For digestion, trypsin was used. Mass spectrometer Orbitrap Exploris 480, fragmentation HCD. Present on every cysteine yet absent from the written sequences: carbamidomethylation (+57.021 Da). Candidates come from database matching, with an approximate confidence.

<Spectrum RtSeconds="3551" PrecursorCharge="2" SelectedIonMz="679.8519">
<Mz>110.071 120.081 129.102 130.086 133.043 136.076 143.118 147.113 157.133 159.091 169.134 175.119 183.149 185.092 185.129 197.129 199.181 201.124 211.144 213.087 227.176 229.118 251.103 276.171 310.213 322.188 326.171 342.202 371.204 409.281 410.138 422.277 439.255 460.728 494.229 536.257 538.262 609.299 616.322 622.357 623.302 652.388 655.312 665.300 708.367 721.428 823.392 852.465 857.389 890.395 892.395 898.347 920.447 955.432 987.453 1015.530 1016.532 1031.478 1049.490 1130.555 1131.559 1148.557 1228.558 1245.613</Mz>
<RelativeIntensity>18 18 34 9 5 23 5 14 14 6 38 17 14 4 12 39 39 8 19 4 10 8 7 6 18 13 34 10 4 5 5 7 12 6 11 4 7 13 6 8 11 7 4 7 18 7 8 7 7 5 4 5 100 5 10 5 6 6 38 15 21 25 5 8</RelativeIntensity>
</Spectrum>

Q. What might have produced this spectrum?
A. IPVEPDVASEFR
Confidence: secure, 99%

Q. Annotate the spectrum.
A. 120.081 -> immonium F; 169.134 -> internal-PV-CO; 175.119 -> y1+; 183.149 -> a2+; 185.092 -> internal-PD-CO; 197.129 -> internal-PV; 201.124 -> internal-VE-CO; 211.144 -> b2+; 213.087 -> internal-PD; 229.118 -> internal-VE; 310.213 -> b3+; 322.188 -> y2+; 326.171 -> internal-PVE; 439.255 -> b4+; 460.728 -> y8++; 538.262 -> y4+; 609.299 -> y5+; 708.367 -> y6+; 823.392 -> y7+; 920.447 -> y8+; 1031.478 -> y9-H2O+; 1049.490 -> y9+; 1130.555 -> y10-H2O+; 1131.559 -> y10-H2O+ 13C; 1148.557 -> y10+; 1245.613 -> y11+

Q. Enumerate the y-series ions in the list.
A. y1, y2, y4, y5, y6, y7, y8, y9, y10 and y11.

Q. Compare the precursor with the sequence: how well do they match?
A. theoretical_mz=679.8512; error=+1.1 ppm.

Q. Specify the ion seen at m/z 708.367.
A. The ion y6+ gives the peak at m/z 708.367; it corresponds to the last 6 residues (VASEFR), charge 1+.